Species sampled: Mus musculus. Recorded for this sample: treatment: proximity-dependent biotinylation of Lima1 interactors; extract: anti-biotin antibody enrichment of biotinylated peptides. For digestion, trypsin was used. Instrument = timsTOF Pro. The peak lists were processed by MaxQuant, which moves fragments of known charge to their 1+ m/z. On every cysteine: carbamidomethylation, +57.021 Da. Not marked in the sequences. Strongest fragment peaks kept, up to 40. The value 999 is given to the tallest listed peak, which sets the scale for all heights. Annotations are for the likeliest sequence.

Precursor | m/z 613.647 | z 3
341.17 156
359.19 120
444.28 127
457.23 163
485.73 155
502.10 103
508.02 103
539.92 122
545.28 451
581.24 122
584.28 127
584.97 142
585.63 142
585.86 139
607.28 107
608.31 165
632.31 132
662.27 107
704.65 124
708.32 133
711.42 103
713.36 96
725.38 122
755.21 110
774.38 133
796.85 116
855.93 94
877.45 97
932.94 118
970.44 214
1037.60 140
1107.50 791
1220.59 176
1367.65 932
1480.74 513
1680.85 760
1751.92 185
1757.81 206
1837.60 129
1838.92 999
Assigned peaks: 359.19 b4; 485.73 y10^2; 545.28 y5; 632.31 y6; 970.44 y10; 1107.50 y11; 1220.59 y12; 1367.65 y13; 1480.74 y14; 1680.85 y16; 1751.92 y17; 1838.92 prec
Hits:
1) SASLIFLHGSGHSGQGQR, very strong, 99%
Monoisotopic mass: 1837.9183 Da | Source protein: Lysophospholipase-like protein 1 (Lyplal1, Q3UFF7) | Protein's organism: Mus musculus | Observed mass: 1837.919 Da | Peptide ends: one end was not made by the enzyme | Residues whose order the peaks leave open: S3-L4, G9-H12, G14-R18